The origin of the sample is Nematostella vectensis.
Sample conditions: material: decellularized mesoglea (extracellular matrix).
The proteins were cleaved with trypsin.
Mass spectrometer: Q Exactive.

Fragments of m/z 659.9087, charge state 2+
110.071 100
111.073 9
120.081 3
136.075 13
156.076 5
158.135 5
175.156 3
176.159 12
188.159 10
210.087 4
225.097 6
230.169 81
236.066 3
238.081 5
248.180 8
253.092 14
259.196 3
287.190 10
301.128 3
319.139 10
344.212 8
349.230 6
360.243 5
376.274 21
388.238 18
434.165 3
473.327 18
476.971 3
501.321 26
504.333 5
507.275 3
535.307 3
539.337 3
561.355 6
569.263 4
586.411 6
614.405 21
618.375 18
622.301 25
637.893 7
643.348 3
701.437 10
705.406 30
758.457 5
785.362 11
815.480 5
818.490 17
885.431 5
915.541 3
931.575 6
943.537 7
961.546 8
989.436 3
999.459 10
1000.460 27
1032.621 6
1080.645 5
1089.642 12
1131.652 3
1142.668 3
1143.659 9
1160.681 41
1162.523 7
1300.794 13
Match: [TMT6plex]-GTLLSGGQK[TMT6plex]
Estimated probability: 0.90
Alternatives: [TMT6plex]-GTLISGGQK[TMT6plex] 0.05
PTMs: a TMT 6/10/11-plex tag on the N-terminus and a TMT 6/10/11-plex tag on K9; Calculated monoisotopic mass: 1317.8022 Da; Error: +0.5 ppm; Measured neutral mass: 1317.803 Da; Order not shown by the fragments: none
Fragment ions for the leading candidate:
tag ion: 230.169
a1: 259.196
b1: 287.190
a2: 360.243
y1: 376.274
b2: 388.238
a3: 473.327
b3: 501.321
y2: 504.333
y3: 561.355
a4: 586.411
b4: 614.405
y4: 618.375
b5: 701.437
y5: 705.406
b6: 758.457
b7: 815.480
y6: 818.490
a8: 915.541
y7: 931.575
b8: 943.537
y8: 1032.621